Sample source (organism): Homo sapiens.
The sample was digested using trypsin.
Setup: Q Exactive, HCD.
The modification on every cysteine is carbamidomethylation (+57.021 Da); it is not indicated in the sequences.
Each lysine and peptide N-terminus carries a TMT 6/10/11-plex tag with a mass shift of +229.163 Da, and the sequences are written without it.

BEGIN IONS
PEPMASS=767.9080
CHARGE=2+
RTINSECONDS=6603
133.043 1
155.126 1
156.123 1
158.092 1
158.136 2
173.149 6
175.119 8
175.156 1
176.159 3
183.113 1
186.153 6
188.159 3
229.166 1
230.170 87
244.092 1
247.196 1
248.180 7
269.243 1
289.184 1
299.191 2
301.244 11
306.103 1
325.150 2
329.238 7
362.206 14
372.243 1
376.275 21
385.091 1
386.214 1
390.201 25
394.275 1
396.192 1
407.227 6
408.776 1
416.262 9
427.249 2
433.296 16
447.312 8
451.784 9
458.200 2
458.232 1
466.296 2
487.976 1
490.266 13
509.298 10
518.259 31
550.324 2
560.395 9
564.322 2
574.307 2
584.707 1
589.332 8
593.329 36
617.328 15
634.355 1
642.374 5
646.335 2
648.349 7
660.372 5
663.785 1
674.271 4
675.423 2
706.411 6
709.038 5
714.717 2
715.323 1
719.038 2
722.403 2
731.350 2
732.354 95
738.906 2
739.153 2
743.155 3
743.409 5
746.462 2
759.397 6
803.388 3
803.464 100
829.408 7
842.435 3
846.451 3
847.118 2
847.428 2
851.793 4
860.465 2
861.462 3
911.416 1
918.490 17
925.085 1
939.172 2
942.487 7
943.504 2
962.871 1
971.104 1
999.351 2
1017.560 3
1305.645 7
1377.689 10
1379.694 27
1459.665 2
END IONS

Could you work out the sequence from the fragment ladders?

The precursor's neutral mass is 1533.801 Da, given m/z 767.9080 and charge 2+.

The y ions, taken from the C-terminus, build up from water plus a proton (19.018):
y1 376.275: +357.257 = K(+229.16)
y2 433.296: +57.021 = G
y3 593.329: +160.033 = C(+57.02)
y4 706.411: +113.082 = L/I
y5 803.464: +97.053 = P
y6 918.490: +115.026 = D
y7 1017.560: +99.070 = V
From the last y ion to the intact peptide (MH+): 517.25 = a gap consistent with C(+57.02) + Q, after taking off the terminal +229.16

Start at 1.007 (a proton) and follow the b series from the N-terminus:
b1 390.201: +389.194 = C(+57.02) with the terminal +229.16
b2 518.259: +128.058 = Q
b3 617.328: +99.069 = V
b4 732.354: +115.026 = D
b5 829.408: +97.054 = P
b6 942.487: +113.079 = L/I
End of the b ladder to MH+ - H2O: 574.31 = an unassigned stretch

For the matched peptide, CQVDPICGK, the calculated mass is 1533.805 Da. Note that the steps do not separate L from I.

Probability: 0.99
Explained peaks: 376.275 [y_1]; 433.296 [y_2]; 593.329 [y_3]; 706.411 [y_4]; 803.464 [y_5]; 918.490 [y_6]; 1017.560 [y_7]; 390.201 [b_1]; 518.259 [b_2]; 617.328 [b_3]; 732.354 [b_4]; 829.408 [b_5]; 942.487 [b_6]; 715.323 [b_4-17]; 362.206 [a_1]; 490.266 [a_2]; 589.332 [a_3]; 759.397 [precursor-17^2]; 133.043 [Imm-C(cam)]; 230.170 [whole tag]